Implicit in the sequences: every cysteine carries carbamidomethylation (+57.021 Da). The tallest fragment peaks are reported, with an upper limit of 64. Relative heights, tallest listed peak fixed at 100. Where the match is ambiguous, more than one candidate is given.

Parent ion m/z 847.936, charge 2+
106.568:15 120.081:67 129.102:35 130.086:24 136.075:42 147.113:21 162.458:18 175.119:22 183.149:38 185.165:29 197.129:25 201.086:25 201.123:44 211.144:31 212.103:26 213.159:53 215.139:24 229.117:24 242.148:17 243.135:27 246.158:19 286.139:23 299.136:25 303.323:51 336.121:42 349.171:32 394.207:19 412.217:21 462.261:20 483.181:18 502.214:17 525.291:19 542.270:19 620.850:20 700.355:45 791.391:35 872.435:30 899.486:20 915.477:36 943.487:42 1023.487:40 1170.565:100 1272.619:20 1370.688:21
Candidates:
1) IPNSIFFDIDAISDK, 0.99
Formula: C78H119N17O25
Backbone bonds with an ion: 9 of 14
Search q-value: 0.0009
Precursor neutral mass: 1693.857 Da
Residues whose order the peaks leave open: F7-A11, S13-D14
What each peak is:
y_1	147.113
y_3	349.171
y_4	462.261
y_9	1023.487
y_10	1170.565
y_12	1370.688
y_14 2+	791.391
b_2	211.144
b_4	412.217
y_1-H2O	129.102
y_1-NH3	130.086
b_4-H2O	394.207
a_2	183.149
int. PNS	299.136
Imm-F	120.081

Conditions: enzyme=trypsin. Fragmented using HCD.